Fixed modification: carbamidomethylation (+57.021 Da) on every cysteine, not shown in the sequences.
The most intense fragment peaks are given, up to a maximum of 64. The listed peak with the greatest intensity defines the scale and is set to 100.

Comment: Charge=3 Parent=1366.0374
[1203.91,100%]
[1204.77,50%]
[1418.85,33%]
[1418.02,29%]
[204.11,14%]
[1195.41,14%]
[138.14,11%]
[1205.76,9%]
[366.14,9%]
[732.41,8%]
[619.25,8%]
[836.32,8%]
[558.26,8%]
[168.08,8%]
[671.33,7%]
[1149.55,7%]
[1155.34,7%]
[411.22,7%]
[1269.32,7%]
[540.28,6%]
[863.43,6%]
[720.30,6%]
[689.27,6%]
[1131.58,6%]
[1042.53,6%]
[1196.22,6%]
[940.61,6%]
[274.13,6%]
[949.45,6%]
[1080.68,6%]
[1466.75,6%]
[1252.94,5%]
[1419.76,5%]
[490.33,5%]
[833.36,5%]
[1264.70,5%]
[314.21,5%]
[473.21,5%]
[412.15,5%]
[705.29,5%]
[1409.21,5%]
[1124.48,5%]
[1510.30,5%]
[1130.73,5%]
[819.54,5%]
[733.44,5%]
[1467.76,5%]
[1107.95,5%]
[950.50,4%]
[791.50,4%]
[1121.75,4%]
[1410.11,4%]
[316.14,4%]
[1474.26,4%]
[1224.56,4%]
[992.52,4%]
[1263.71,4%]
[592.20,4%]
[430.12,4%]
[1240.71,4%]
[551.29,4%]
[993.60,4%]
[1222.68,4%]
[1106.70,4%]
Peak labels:
y4 490.33
y5 619.25
y6 732.41
y7 863.43
y10 1222.68
y12 1466.75
y19^2+ 1155.34
y20^2+ 1203.91
y24^2+ 1418.02
y25^2+ 1474.26
b5 430.12
b7 558.26
b8 689.27
b9 836.32
b10 949.45
b12 1149.55
y4-NH3 473.21
y20-NH3^2+ 1195.41
b7-H2O 540.28
b8-H2O 671.33
b12-H2O 1131.58
y6 iso1 733.44
b10 iso1 950.50
y12 iso1 1467.76
First choice: GTEAAGAMFLEAIPMSIPPEVKFNKPFVFLMIEQNTK
Certainty: 99%
Formula: C189H295N43O52S3
Mass error: -0.5 ppm
Bonds covered: 15 of 36
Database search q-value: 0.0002
Protein match: Alpha-1-antitrypsin (SERPINA1, P01009)
Protein positions: 368-404
Order not shown by the fragments: G1-A5, G6-A7, E11-A12, P14-I17, P19-K25, P26-F27, V28-L30, Q34-K37

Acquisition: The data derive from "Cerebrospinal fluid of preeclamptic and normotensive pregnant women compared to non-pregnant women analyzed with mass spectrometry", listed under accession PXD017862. The sample material stems from Homo sapiens. Sample conditions: material: cerebrospinal fluid; clinical group: preeclampsia. Digestion protease: trypsin. The instrument was Orbitrap Fusion Lumos. The fragment scans are low resolution (about ±0.5 m/z).